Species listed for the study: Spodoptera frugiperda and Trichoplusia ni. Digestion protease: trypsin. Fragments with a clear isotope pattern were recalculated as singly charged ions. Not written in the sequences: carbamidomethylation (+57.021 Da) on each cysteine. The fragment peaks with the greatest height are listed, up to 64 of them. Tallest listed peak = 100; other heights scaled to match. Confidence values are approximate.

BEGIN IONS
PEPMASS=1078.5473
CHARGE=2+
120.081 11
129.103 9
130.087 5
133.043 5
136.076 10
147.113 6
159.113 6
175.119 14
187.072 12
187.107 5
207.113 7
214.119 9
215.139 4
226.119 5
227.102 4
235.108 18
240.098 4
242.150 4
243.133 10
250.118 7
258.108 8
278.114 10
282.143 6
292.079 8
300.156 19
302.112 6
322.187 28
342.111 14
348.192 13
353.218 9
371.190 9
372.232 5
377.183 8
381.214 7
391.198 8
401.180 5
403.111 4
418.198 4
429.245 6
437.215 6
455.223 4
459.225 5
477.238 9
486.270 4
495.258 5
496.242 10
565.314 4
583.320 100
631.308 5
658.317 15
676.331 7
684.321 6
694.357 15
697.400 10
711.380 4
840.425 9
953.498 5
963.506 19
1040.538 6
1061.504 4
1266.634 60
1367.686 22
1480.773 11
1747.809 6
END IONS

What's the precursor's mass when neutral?
Take the m/z, subtract 1.00728, multiply what remains by 2, and you get 2155.080 Da.

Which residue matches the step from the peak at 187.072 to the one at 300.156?
The gap comes to 113.084. The residue that fits is leucine or isoleucine (L/I), residue mass 113.084.

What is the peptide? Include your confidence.
- EGLVNYLTPESLEQPGGPQK, 99%

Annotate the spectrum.
y1-H2O 129.10
y1-NH3 130.09
immonium Y 136.08
y1 147.11
b2 187.07
int(VN) 214.12
int(LT) 215.14
int(QP) 226.12
int(PE) 227.10
int(EQ-H2O) 240.10
int(LE) 243.13
int(NY-CO) 250.12
int(EQ) 258.11
int(NY) 278.11
b3-H2O 282.14
b3 300.16
int(LEQ) 371.19
int(VNY) 377.18
b4-H2O 381.21
int(NYL) 391.20
y4 429.25
int(PGGPQ) 437.22
y5 486.27
b5-H2O 495.26
b5-NH3 496.24
y6 583.32
b6-H2O 658.32
b6 676.33
int(PESLEQ) 684.32
y7-NH3 694.36
y7 711.38
y8 840.43
y9 953.50
y10 1040.54
y12 1266.63
y13 1367.69
y14 1480.77